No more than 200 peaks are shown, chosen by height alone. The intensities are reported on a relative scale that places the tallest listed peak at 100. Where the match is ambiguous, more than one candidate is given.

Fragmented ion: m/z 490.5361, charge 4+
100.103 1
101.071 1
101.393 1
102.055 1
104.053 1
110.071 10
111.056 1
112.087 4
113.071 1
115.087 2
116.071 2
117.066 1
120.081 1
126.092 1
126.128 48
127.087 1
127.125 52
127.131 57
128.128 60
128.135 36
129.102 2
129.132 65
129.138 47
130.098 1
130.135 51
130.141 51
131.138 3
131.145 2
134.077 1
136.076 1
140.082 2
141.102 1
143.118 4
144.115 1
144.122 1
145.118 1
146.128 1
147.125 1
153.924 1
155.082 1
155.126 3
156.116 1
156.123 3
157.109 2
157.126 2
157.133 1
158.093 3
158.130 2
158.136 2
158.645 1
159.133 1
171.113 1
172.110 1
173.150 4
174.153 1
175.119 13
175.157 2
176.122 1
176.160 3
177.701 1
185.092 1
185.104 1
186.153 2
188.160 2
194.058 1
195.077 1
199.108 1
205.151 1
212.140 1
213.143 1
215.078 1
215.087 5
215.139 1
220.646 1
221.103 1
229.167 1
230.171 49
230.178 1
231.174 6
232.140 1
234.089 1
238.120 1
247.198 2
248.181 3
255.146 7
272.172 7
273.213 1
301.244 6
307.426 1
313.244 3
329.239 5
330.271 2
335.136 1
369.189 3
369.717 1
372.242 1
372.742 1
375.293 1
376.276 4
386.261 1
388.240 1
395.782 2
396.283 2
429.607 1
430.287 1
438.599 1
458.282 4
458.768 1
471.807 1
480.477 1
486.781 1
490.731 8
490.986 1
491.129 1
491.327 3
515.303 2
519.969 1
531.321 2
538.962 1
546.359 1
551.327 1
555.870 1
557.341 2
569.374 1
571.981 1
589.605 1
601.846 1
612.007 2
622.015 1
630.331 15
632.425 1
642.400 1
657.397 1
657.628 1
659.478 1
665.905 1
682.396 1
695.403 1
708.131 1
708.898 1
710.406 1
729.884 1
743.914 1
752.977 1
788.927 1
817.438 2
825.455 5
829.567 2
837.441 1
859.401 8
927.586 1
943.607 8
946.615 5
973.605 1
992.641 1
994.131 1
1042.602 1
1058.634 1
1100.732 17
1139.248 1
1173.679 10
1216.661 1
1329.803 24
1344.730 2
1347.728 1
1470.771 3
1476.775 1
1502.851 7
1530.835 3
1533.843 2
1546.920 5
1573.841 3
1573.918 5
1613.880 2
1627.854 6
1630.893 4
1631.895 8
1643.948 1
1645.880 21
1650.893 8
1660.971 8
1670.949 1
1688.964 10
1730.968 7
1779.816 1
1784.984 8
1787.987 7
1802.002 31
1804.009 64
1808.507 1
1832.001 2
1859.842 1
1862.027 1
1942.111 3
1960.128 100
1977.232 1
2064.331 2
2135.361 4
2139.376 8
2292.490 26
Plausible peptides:
- [TMT6plex]-VEGDNDK[TMT6plex]K[TMT6plex]NPR, probability 99%
Matched intensity: 55%; Bond coverage: 9 of 10; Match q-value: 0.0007; Protein match: RNA-binding protein FXR2 (FXR2, P51116); Protein positions: 328-338
Assignments: 102.055 = immonium E, 112.087 = immonium R-17, 126.128 = reporter, 127.125 = reporter, 127.131 = reporter, 128.128 = reporter, 128.135 = reporter, 129.132 = reporter, 129.138 = reporter, 130.135 = reporter, 130.141 = reporter, 131.138 = reporter, 131.145 = reporter, 157.109 = y1-18, 158.093 = y1-17, 175.119 = y1, 176.122 = y1 iso1, 230.171 = whole tag, 231.174 = whole tag iso1, 255.146 = y2-17, 272.172 = y2, 301.244 = a1, 329.239 = b1, 369.189 = y3-17, 372.242 = y4^2+, 430.287 = a2, 458.282 = b2, 515.303 = b3, 630.331 = b4, 829.567 = K[TMT6plex]K[TMT6plex]N internal, 859.401 = b6, 1100.732 = y5, 1216.661 = b7, 1329.803 = y7, 1573.918 = b8, 1613.880 = y10-17, 1630.893 = y10, 1670.949 = b9-17

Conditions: This sample is of Homo sapiens origin. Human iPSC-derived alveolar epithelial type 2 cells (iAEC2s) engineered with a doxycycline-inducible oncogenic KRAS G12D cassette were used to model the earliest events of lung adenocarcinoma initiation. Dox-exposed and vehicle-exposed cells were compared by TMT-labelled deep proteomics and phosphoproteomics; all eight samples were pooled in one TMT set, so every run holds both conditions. Protein cleavage by trypsin. Instrument of acquisition: Q Exactive HF-X. Note that fragments of known charge are reported as if singly charged.